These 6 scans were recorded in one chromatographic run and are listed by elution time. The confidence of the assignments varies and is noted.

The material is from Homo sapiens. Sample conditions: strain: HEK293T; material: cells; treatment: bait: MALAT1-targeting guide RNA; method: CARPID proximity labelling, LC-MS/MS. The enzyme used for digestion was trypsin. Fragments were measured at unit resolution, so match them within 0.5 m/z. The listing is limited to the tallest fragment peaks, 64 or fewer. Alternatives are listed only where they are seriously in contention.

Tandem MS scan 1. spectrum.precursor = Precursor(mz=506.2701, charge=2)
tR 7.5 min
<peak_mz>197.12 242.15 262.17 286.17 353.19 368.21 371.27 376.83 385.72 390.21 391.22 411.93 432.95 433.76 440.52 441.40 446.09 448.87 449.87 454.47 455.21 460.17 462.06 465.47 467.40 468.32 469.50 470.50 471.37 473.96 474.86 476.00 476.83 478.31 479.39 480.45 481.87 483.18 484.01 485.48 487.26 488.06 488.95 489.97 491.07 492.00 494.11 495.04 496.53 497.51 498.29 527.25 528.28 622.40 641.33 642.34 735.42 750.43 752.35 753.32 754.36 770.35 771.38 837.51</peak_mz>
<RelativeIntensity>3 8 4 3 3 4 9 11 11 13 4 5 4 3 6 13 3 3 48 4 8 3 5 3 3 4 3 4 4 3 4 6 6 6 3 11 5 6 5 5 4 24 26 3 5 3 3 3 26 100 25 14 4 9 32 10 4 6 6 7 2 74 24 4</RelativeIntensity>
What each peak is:
prec-H2O^2	497.51
y6	770.35
y7^2	449.87
y5	641.33
y6+i	771.38
y4	527.25
y3	390.21
y6-H2O^2	376.83
y6^2	385.72
y5+i	642.34
b3	371.27
b5	622.40
b2	242.15
y6-NH3	753.32
y6-H2O	752.35
b6	750.43
y2	262.17
y3+i	391.22
y4+i	528.28
b4-NH3	468.32
b7	837.51
b3-H2O	353.19
y6-NH3+i	754.36
First choice: LKENHQSR
How sure: 99%

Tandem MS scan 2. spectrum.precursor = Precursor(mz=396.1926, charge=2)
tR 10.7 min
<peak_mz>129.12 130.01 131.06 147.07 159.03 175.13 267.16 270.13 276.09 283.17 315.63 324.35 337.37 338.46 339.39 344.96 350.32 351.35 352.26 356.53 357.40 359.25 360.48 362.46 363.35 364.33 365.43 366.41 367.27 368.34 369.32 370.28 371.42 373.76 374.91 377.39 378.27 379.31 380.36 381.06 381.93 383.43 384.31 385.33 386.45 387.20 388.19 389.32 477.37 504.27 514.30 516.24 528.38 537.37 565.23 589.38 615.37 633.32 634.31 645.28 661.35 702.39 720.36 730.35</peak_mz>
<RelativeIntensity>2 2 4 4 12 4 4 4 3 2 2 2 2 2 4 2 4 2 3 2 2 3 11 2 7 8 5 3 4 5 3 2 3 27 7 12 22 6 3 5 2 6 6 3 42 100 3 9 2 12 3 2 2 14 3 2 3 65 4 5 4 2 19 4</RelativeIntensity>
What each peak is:
prec-H2O^2	387.20
y5	633.32
y6	720.36
b2	159.03
y4	504.27
y3	389.32
b6	645.28
a2	131.06
b3-H2O	270.13
y5+i	634.31
y1	147.07
y5-H2O	615.37
y2	276.09
y1-H2O	129.12
b5	516.24
y6-H2O	702.39
First choice: ASEDLEK
How sure: 95%

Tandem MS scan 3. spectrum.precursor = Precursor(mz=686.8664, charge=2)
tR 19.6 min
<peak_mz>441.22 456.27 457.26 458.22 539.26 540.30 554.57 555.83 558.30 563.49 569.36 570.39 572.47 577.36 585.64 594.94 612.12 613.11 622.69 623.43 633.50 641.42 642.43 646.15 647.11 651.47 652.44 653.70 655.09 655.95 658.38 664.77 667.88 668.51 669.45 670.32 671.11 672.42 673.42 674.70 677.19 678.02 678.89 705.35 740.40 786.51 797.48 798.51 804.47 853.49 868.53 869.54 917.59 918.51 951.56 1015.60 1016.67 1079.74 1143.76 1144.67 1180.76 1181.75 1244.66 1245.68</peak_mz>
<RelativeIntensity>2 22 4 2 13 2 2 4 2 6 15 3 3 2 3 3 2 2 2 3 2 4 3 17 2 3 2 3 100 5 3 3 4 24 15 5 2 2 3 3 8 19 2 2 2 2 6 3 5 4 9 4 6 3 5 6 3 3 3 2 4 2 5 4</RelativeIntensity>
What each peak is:
y6	668.51
y4	456.27
prec-H2O^2	678.02
y5	569.36
y8	868.53
b8	917.59
y9	1015.60
y7	797.48
y11	1244.66
b7	804.47
y4+i	457.26
y11+i	1245.68
y8+i	869.54
y5+i	570.39
b8+i	918.51
y7+i	798.51
y6-NH3	651.47
y9+i	1016.67
b6	705.35
b5-H2O	558.30
b7-H2O	786.51
First choice: KTQM[Oxidation]AEVLPSPR
How sure: 99%

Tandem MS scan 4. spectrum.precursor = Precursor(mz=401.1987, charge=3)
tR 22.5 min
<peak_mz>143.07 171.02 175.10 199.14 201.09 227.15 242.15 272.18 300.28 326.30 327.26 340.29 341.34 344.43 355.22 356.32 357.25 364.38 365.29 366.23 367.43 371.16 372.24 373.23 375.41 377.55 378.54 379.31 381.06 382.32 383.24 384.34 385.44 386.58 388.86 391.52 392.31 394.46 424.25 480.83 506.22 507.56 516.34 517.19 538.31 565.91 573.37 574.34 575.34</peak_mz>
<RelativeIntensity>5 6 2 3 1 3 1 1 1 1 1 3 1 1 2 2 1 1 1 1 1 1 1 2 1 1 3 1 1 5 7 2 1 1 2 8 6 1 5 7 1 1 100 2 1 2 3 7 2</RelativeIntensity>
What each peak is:
y9^2	516.34
b2	171.02
a2	143.07
b6	573.37
b4-H2O	355.22
First choice: LGDSLSNPNER
How sure: 60%

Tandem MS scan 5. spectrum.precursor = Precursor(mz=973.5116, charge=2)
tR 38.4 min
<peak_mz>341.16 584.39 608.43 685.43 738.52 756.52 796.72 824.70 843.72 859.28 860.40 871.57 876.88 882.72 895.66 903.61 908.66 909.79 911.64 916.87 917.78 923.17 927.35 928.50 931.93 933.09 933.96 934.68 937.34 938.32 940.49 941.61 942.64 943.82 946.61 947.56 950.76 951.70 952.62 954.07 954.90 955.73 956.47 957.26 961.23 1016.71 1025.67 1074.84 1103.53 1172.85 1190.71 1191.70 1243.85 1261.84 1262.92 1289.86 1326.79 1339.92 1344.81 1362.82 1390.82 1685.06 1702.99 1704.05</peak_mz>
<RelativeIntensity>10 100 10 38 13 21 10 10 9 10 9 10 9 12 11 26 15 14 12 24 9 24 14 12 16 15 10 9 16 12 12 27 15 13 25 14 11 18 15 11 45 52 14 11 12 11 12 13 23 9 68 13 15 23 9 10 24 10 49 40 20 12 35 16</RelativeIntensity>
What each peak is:
y5	584.39
y11	1190.71
b13-H2O	1344.81
b13	1362.82
y6	685.43
b16	1702.99
y8	903.61
b12	1261.84
y10	1103.53
y7 or b7	756.52
y13	1390.82
b16+i	1704.05
b12-H2O	1243.85
y11+i	1191.70
b7-H2O or y7-H2O	738.52
b10-H2O	1025.67
y9	1016.71
y12	1289.86
b12+i	1262.92
b8	843.72
First choice: ILESITVSSLM[Oxidation]ATPQDPK
How sure: 99%

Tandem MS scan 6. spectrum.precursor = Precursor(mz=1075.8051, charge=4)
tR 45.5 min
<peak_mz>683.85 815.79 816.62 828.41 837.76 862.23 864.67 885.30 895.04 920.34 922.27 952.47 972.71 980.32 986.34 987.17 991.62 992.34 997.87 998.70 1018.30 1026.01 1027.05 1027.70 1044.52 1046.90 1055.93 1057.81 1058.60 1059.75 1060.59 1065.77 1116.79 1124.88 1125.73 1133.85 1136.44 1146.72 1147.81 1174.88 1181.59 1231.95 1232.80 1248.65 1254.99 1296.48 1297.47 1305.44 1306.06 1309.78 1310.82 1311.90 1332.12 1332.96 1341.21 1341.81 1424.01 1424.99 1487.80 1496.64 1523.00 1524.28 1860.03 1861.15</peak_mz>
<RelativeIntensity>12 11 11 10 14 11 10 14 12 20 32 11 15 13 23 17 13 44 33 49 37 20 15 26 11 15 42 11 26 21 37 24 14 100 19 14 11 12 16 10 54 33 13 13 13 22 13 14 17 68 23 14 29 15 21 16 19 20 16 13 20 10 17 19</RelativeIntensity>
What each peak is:
y22^2	1124.88
b11	1309.78
y23^2	1181.59
y29^3	997.87
y24^2	1231.95
b11+i	1310.82
y20^2	1026.01
y14	1523.00
y25^2	1305.44
y29^2	1496.64
b10	1146.72
First choice: RPVLETTYGEYPLTAM[Oxidation]TLTPGGNSVIVGNTHGQLAEIDLR
How sure: 90%